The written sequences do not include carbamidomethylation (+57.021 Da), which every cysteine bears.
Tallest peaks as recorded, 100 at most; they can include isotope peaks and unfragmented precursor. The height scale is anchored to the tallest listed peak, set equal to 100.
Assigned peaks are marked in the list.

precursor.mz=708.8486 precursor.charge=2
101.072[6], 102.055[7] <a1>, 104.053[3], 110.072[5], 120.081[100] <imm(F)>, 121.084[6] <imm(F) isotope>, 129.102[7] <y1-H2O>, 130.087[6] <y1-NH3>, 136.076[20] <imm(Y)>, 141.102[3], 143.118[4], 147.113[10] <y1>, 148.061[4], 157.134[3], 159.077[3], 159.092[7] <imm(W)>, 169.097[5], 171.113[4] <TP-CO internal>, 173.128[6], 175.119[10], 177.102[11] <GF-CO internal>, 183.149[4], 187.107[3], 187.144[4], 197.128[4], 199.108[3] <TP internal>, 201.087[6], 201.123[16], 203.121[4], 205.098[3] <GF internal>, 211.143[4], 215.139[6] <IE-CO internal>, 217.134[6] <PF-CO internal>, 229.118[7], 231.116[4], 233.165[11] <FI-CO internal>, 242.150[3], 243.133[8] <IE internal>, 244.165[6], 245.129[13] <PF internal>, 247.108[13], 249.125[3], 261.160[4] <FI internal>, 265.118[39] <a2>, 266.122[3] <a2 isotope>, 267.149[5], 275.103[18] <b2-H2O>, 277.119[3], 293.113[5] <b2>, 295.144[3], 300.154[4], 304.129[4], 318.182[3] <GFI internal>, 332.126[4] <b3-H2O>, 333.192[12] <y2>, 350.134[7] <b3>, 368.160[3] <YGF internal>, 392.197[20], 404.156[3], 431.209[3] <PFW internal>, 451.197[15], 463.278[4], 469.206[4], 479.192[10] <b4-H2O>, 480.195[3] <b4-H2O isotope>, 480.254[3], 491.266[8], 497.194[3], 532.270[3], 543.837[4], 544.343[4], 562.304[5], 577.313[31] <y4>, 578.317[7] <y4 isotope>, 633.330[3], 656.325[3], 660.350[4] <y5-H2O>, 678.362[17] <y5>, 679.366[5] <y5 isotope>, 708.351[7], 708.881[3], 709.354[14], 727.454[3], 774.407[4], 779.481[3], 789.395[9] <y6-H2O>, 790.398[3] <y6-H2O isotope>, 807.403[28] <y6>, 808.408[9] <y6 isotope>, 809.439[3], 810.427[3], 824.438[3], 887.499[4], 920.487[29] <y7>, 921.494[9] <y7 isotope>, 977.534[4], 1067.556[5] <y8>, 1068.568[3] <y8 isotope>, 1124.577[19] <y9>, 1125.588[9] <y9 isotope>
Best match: EYGFIETPFWK
Est. probability: 0.99
Mods: none | Elemental formula: C71H93N13O18 | Backbone bonds with an ion: 8 of 10 | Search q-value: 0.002 | Neutral mass: 1415.683 Da

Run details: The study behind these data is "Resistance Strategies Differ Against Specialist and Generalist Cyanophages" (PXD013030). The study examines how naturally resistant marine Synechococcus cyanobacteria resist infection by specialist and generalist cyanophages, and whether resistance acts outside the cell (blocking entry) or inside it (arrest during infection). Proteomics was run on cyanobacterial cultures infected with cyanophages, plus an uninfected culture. Conditions of this sample: organism: Synechococcus; treatment: cyanophage infection. Digestion: trypsin. The spectra come from Q Exactive, and fragmentation was by HCD.